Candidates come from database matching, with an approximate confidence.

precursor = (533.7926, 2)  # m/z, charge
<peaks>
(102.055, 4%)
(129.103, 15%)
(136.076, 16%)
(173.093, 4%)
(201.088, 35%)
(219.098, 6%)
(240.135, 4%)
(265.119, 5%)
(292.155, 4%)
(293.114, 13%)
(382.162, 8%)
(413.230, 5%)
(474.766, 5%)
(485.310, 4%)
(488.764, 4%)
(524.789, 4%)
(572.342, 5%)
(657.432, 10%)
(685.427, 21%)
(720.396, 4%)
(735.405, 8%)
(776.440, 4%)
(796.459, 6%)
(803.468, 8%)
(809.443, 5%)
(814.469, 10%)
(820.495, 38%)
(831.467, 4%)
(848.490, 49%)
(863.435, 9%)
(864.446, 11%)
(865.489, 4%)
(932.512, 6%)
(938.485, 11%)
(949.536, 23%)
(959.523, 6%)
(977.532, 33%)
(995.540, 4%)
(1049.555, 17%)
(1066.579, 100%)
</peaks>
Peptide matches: {"KEKVSIYEA": 0.99}
Precursor error: +0.0 ppm
Explained intensity: 72%
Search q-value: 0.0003
Taxon: Homo sapiens
Annotation:
<peaks>
(102.055, 4%) (imm. E)
(129.103, 15%) (n/a)
(136.076, 16%) (imm. Y)
(173.093, 4%) (n/a)
(201.088, 35%) (y2-H2O+)
(219.098, 6%) (y2+)
(240.135, 4%) (b2-H2O+)
(265.119, 5%) (n/a)
(292.155, 4%) (n/a)
(293.114, 13%) (n/a)
(382.162, 8%) (y3+)
(413.230, 5%) (n/a)
(474.766, 5%) (n/a)
(485.310, 4%) (b4+)
(488.764, 4%) (n/a)
(524.789, 4%) (p-H2O++)
(572.342, 5%) (b5+)
(657.432, 10%) (a6+)
(685.427, 21%) (b6+)
(720.396, 4%) (n/a)
(735.405, 8%) (n/a)
(776.440, 4%) (n/a)
(796.459, 6%) (n/a)
(803.468, 8%) (n/a)
(809.443, 5%) (y7+)
(814.469, 10%) (n/a)
(820.495, 38%) (a7+)
(831.467, 4%) (b7-NH3+)
(848.490, 49%) (b7+)
(863.435, 9%) (n/a)
(864.446, 11%) (n/a)
(865.489, 4%) (n/a)
(932.512, 6%) (n/a)
(938.485, 11%) (y8+)
(949.536, 23%) (a8+)
(959.523, 6%) (b8-H2O+)
(977.532, 33%) (b8+)
(995.540, 4%) (n/a)
(1049.555, 17%) (n/a)
(1066.579, 100%) (p+)
</peaks>

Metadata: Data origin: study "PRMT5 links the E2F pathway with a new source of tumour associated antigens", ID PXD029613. Species sampled: Homo sapiens. Recorded for this sample: strain: HCT116; material: colon cancer cells. Digestion enzyme: none used. Instrument for these spectra: Orbitrap Fusion Lumos.